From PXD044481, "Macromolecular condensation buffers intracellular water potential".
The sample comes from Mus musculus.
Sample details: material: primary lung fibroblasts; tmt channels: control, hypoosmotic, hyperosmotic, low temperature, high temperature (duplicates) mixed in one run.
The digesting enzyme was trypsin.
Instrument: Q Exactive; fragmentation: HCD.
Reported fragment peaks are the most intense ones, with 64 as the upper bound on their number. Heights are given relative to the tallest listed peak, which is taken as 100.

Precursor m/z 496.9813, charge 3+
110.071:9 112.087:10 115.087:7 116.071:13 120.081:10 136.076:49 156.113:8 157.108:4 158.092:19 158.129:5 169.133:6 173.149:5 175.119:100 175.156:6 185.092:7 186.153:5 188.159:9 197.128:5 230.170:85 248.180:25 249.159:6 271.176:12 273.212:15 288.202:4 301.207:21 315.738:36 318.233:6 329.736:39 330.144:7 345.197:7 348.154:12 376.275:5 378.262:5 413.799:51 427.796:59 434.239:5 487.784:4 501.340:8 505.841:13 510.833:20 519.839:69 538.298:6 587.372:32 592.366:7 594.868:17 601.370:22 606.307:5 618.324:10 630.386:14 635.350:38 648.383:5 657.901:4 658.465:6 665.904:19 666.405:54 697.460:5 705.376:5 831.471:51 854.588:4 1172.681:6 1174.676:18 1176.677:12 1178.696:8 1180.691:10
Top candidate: (+229.16)-AK(+229.16)PVPSYIR 99%
Modified residues: a TMT 6/10/11-plex tag on the N-terminus and a TMT 6/10/11-plex tag on K2
Elemental formula: C64[13C]8H119N15[15N]2O16
Calculated monoisotopic mass: 1487.9230 Da
Backbone bonds with an ion: 8 of 8
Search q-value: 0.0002
Taxon: Mus musculus
Fragment ions:
110.071 9 n/a
112.087 10 immonium R-NH3
115.087 7 n/a
116.071 13 n/a
120.081 10 n/a
136.076 49 immonium Y
156.113 8 n/a
157.108 4 y1-H2O
158.092 19 y1-NH3
158.129 5 n/a
169.133 6 int PV-CO
173.149 5 n/a
175.119 100 y1
175.156 6 n/a
185.092 7 int PS
186.153 5 n/a
188.159 9 n/a
197.128 5 int PV
230.170 85 whole tag
248.180 25 n/a
249.159 6 n/a
271.176 12 y2-NH3
273.212 15 a1
288.202 4 y2
301.207 21 b1
315.738 36 n/a
318.233 6 n/a
329.736 39 b2^2
330.144 7 int PSY-H2O
345.197 7 n/a
348.154 12 int PSY
376.275 5 n/a
378.262 5 b3^2
413.799 51 n/a
427.796 59 b4^2
434.239 5 y3-NH3
487.784 4 n/a
501.340 8 n/a
505.841 13 n/a
510.833 20 b6-H2O^2
519.839 69 b6^2
538.298 6 y4
587.372 32 n/a
592.366 7 b7-H2O^2
594.868 17 y8^2
601.370 22 b7^2
606.307 5 n/a
618.324 10 y5-NH3
630.386 14 n/a
635.350 38 y5
648.383 5 n/a
657.901 4 n/a
658.465 6 b2
665.904 19 n/a
666.405 54 n/a
697.460 5 n/a
705.376 5 n/a
831.471 51 y7
854.588 4 b4
1172.681 6 n/a
1174.676 18 n/a
1176.677 12 n/a
1178.696 8 n/a
1180.691 10 n/a